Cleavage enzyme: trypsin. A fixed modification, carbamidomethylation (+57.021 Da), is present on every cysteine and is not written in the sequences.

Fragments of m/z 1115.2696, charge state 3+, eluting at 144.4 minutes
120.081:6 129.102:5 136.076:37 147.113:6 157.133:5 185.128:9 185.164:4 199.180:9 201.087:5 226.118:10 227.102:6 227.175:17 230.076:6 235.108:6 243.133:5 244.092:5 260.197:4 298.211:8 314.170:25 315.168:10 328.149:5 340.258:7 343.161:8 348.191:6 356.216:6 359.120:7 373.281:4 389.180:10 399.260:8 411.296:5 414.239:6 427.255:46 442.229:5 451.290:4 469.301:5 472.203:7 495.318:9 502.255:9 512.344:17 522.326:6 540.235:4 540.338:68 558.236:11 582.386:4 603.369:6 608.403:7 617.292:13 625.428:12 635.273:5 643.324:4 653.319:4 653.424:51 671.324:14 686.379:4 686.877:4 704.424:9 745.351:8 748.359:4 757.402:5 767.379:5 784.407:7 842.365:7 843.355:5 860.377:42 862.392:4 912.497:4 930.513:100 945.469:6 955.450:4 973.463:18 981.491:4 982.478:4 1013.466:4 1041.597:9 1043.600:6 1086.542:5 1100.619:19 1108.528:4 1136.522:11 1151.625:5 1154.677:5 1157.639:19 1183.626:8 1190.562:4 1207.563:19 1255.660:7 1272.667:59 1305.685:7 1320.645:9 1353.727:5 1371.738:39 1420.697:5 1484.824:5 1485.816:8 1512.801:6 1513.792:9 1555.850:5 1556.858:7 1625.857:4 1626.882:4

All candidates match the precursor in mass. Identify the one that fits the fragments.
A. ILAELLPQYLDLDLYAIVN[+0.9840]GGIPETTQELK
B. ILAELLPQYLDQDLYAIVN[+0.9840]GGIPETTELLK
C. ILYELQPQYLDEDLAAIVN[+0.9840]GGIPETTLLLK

Choose B, ILAELLPQYLDQDLYAIVN[+0.9840]GGIPETTELLK. Matched b and y ions by option: 10 for A, 22 for B and 4 for C.

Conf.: 99%
Peak labels: 147.11 (y1+), 260.20 (y2+), 373.28 (y3+), 603.37 (y5+), 704.42 (y6+), 930.51 (y8+), 1043.60 (y9+), 1100.62 (y10+), 1157.64 (y11+), 1272.67 (y12+), 1371.74 (y13+), 686.38 (y13++), 1484.82 (y14+), 1555.85 (y15+), 227.18 (b2+), 298.21 (b3+), 427.26 (b4+), 540.34 (b5+), 653.42 (b6+), 1041.60 (b9+), 1154.68 (b10+), 1512.80 (b13+), 129.10 (y1-H2O+), 912.50 (y8-H2O+), 1353.73 (y13-H2O+), 522.33 (b5-H2O+), 199.18 (a2+), 399.26 (a4+), 512.34 (a5+), 625.43 (a6+), 157.13 (internal LA-CO), 185.13 (internal LA), 201.09 (internal AE), 226.12 (internal PQ), 227.10 (internal PE), 230.08 (internal N[+0.9840]GG), 235.11 (internal YA), 243.13 (internal EL), 244.09 (internal DQ), 314.17 (internal LAE), 328.15 (internal PET), 343.16 (internal N[+0.9840]GGI), 348.19 (internal LYA), 356.22 (internal ELL), 359.12 (internal DQD), 389.18 (internal PQY), 472.20 (internal LDQD), 558.24 (internal PETTE), 617.29 (internal PQYLD), 671.32 (internal PETTEL), 745.35 (internal PQYLDQ), 136.08 (imm. Y), 686.88 (y13++ isotope), 1485.82 (y14+ isotope), 1513.79 (b13+ isotope), 1556.86 (y15+ isotope)